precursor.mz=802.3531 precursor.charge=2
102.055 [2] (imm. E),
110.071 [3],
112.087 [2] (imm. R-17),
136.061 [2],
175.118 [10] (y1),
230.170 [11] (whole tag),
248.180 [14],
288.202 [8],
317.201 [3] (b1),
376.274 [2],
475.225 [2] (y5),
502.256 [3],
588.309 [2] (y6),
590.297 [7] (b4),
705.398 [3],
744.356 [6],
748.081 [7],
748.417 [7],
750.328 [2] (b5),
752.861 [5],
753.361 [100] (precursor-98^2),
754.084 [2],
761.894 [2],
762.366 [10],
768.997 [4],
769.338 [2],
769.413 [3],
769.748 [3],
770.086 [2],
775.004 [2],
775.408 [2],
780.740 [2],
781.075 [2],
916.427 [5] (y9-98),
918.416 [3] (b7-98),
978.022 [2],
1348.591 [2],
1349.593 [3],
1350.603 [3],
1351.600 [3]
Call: [TMT6plex]-SSADC[Carbamidomethyl]VS[Phospho]IGGGER [confident, 99%]
Chemical formula: C57[13C]4H104N18[15N]O27PS | Share of listed intensity explained: 58% | Measured neutral mass: 1602.692 Da | Order not shown by the fragments: S2-D4, V6-S7, G9-E12

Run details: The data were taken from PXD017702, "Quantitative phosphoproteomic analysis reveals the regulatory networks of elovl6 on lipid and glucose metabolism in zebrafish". Source species: Danio rerio. The study asks how loss of the fatty acid elongase elovl6 rewires lipid and glucose metabolism in zebrafish liver. Livers of wild-type and elovl6 knockout fish (three fish pooled per sample, three samples per genotype) were analysed by transcriptomics, TMT proteomics and TMT phosphoproteomics. These runs are high-pH fractions of one TMT-labelled, phosphopeptide-enriched pool holding both genotypes. Recorded for this sample: material: liver; extract: IMAC phosphopeptide enrichment; tmt mix: wild type and elovl6 knockout livers. The protein sample was treated with trypsin for digestion. Acquisition details: instrument Q Exactive Plus, fragmentation HCD.